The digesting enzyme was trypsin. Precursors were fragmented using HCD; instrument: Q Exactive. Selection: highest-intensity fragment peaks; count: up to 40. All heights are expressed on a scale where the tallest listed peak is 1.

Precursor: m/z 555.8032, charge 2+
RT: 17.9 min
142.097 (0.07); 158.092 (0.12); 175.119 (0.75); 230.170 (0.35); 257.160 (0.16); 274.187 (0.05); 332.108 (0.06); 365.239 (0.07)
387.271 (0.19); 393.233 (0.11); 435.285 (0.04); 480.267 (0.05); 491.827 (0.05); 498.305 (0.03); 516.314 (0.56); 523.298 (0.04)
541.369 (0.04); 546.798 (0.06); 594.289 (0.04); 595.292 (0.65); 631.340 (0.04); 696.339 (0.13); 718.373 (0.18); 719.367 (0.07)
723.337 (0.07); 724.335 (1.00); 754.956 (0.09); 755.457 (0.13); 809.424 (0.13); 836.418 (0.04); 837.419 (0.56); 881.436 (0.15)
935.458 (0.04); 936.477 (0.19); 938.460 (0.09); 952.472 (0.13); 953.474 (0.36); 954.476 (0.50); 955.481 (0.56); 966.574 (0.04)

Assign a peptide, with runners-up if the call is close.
{"[TMT6plex]-YSDEIVR": "very high"}

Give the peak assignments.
[(175.119, "y1"), (274.187, "y2"), (387.271, "y3"), (516.314, "y4"), (631.340, "y5"), (718.373, "y6"), (393.233, "b1"), (480.267, "b2"), (595.292, "b3"), (724.335, "b4"), (837.419, "b5"), (158.092, "y1-NH3"), (257.160, "y2-NH3"), (498.305, "y4-H2O"), (365.239, "a1"), (696.339, "a4"), (809.424, "a5"), (546.798, "precursor-H2O(2+)"), (332.108, "SDE internal"), (230.170, "tag ion")]

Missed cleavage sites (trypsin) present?
Missed sites: 0.

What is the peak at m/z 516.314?
m/z 516.314 corresponds to y4, i.e. the last 4 residues (EIVR), charge 1+.

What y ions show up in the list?
y1, y2, y3, y4, y5 and y6.